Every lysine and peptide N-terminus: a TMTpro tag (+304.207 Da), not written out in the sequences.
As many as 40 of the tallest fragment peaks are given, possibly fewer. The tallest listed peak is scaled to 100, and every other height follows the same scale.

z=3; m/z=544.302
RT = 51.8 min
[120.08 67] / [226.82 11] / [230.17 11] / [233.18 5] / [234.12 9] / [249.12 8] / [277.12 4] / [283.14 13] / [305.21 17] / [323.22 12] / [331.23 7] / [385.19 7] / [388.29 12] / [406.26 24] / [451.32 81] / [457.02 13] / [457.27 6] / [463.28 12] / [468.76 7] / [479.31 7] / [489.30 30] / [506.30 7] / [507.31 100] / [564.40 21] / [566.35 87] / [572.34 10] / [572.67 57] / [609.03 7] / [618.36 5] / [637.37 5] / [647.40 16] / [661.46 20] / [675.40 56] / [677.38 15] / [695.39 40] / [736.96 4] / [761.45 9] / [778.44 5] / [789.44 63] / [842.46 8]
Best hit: TTPANFEDK, firm, 99%
Chemical formula: C60[13C]14H117N13[15N]4O23
Monoisotopic mass: 1629.8859 Da
Cleavages seen: 7 of 8
Precursor neutral mass: 1629.884 Da
Order taken from the database: P3-A4
Annotated peaks: 507.31 -> b2; 566.35 -> y2; 451.32 -> y1; 120.08 -> immonium F; 789.44 -> b5; 675.40 -> b4; 695.39 -> y3; 489.30 -> b2-H2O; 406.26 -> b1; 305.21 -> intact tag; 647.40 -> a4; 677.38 -> y3-H2O; 283.14 -> int(PAN); 761.45 -> a5; 249.12 -> int(FE-CO); 842.46 -> y4; 479.31 -> a2; 277.12 -> int(FE)

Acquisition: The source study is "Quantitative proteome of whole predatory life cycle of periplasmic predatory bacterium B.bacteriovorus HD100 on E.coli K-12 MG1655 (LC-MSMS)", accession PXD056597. The sample under study is from Bdellovibrio bacteriovorus HD100. Sample details: strain: HD100 and K-12 MG1655; material: cell pellet; genotype: wild type; medium: Ca/HEPES buffer. enzyme=trypsin. Instrument for these spectra: Orbitrap Fusion Lumos.